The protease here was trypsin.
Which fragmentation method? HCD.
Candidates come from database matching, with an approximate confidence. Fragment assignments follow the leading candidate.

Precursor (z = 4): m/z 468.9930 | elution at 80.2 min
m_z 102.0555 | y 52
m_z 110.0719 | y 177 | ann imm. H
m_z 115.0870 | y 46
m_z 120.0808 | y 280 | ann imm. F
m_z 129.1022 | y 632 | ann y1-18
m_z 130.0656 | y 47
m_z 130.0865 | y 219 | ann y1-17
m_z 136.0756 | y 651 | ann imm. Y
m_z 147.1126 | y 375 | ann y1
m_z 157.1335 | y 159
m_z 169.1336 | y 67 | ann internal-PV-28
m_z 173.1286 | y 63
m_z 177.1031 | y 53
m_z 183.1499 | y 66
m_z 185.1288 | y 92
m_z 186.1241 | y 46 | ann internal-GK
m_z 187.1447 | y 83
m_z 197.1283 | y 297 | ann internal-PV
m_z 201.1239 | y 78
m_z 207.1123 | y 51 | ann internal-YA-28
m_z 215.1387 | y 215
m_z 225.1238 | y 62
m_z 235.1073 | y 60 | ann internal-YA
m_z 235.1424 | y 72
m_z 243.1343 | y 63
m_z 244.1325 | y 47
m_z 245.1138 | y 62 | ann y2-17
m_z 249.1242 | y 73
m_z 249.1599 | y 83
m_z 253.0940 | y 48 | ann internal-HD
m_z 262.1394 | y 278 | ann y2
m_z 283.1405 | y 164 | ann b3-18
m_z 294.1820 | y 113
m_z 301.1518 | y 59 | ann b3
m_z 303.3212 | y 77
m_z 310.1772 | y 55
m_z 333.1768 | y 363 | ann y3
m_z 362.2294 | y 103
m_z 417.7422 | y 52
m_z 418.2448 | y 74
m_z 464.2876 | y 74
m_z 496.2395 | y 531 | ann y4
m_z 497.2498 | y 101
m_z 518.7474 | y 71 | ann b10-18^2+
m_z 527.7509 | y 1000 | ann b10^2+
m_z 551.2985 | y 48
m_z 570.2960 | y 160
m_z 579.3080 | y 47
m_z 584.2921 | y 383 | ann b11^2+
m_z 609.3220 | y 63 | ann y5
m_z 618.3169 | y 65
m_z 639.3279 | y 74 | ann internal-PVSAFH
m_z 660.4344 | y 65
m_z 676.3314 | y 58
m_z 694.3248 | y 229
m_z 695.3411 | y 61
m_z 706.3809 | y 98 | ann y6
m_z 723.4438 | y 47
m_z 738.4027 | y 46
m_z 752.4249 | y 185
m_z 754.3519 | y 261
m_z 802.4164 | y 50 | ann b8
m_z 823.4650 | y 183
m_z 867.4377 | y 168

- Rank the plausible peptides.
  1. DGKPVSAFHDIPLYADK (prob. 99%)

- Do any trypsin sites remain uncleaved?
  There are none.

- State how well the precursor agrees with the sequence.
  m/z calculated: 468.9927. Resulting error: +0.6 ppm.

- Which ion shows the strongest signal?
  The identity of the m/z 527.7509 peak is b10^2+: the first 10 residues (DGKPVSAFHD), charge 2+.

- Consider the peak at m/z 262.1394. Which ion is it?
  The annotation at m/z 262.1394 is y2, which stands for the last 2 residues (DK), charge 1+.